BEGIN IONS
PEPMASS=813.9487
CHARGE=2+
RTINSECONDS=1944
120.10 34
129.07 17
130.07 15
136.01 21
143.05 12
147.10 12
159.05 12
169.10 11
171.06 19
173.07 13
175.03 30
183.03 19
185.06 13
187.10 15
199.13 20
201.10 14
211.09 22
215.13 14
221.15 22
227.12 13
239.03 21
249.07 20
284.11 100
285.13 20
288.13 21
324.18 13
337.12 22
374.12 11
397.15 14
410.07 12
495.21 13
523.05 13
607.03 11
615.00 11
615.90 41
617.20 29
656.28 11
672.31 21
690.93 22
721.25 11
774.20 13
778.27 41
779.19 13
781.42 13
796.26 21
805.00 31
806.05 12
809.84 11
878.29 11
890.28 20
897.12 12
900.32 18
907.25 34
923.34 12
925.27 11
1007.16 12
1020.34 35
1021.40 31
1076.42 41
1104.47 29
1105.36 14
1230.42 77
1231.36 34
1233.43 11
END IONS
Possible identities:
* GIILPLLEGGDC(cam)TLR: near certain
Mods: carbamidomethylation on C12
Formula: C71H123N19O22S
Precursor error: +1.1 ppm
Explained intensity: 41%
Bond coverage: 9 of 14
Protein match: Bystin (bys, P51406)
Residues: 270-284
Species: Drosophila melanogaster
Marked peaks: 284.11: b3, 1230.42: y11, 615.90: y11^2, 778.27: y7, 1020.34: y9, 1231.36: y11 M+1, 907.25: y8, 805.00: precursor-H2O^2, 175.03: y1, 288.13: y2, 672.31: y12^2, 890.28: y8-NH3, 171.06: b2, 397.15: b4, 779.19: y7 M+1, 143.05: a2, 721.25: y6

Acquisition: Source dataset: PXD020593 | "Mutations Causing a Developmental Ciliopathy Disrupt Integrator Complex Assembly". Species listed for the study: Drosophila melanogaster and Homo sapiens. Experimental condition: strain: S2. The digest was prepared with trypsin. The mass spectrometer used for acquisition was Orbitrap Fusion. Low-resolution MS/MS; allow 0.5 m/z on fragment masses.